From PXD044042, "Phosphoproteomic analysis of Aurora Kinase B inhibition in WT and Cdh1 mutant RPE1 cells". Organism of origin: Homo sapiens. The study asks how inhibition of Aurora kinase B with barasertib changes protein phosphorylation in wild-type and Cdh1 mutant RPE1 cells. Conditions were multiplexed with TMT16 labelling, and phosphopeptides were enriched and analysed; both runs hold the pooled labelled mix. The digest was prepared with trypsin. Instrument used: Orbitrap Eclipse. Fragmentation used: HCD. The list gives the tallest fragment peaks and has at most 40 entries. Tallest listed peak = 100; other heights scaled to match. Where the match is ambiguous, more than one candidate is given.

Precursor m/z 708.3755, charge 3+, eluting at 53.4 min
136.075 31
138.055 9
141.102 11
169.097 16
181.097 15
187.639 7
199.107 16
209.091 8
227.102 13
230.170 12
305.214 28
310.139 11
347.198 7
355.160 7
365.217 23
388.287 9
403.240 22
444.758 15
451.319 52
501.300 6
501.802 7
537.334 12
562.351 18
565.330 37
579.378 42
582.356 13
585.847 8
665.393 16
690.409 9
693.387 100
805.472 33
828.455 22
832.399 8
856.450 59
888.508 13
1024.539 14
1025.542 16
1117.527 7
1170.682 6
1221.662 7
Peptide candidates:
#1 (+304.21)-PYQYPALT(+79.97)PEQK(+304.21)	0.99
Modifications: a TMTpro tag on the N-terminus, phosphorylation on T8 and a TMTpro tag on K12 | Molecular formula: C83[13C]14H150N17[15N]4O29P | Calculated mass: 2122.0997 Da | Error: +2.3 ppm | Bond coverage: 7 of 11 | Source protein: Fructose-bisphosphate aldolase A (ALDOA, P04075) | Location: 2-13 | Measured neutral mass: 2122.105 Da
Peak annotations: 451.319 = y1, 579.378 = y2, 805.472 = y4, 403.240 = y4^2, 565.330 = b2, 693.387 = b3, 856.450 = b4, 1024.539 = b6, 562.351 = y2-17, 690.409 = y3-18, 888.508 = y5-98, 444.758 = y5-98^2, 501.300 = y6-98^2, 537.334 = a2, 665.393 = a3, 828.455 = a4, 141.102 = internal-PA-28, 169.097 = internal-PA, 199.107 = internal-PE-28, 209.091 = internal-PE-18, 227.102 = internal-PE, 355.160 = internal-PEQ, 136.075 = Imm-Y, 305.214 = intact tag, 501.802 = y6-98^2+i, 1025.542 = b6+i